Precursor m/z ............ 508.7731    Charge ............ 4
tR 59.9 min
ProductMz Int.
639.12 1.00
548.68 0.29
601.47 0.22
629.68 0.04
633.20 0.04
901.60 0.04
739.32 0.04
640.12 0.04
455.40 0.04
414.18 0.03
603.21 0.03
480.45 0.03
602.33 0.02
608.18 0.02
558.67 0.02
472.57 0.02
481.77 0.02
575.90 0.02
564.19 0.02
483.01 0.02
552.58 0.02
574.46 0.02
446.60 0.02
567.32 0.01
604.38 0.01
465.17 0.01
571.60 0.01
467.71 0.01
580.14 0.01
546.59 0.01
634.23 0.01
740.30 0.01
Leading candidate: DGKVTTYKPNRVPSEEIV [fairly high, 90%]
Chemical formula: C89H146N24O30; Calculated mass: 2031.0637 Da; Precursor error: -0.2 ppm; Matched intensity: 59%; Bond coverage: 2 of 17; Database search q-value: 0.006; Species: Schizosaccharomyces pombe; Observed mass: 2031.063 Da
Fragment matches: b17^3 (639.12), b16^3 (601.47), b16^2 (901.60)

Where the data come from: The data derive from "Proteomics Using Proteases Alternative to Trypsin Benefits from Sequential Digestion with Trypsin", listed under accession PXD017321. The sample was prepared from Schizosaccharomyces pombe OY26. The sample: strain: oy26; material: whole cell lysate; extract: in-gel digest with AspN. Enzyme: Asp-N. The fragmentation method was CID, and the measurements were made on LTQ Orbitrap Elite. The fragment scans are low resolution (about ±0.5 m/z).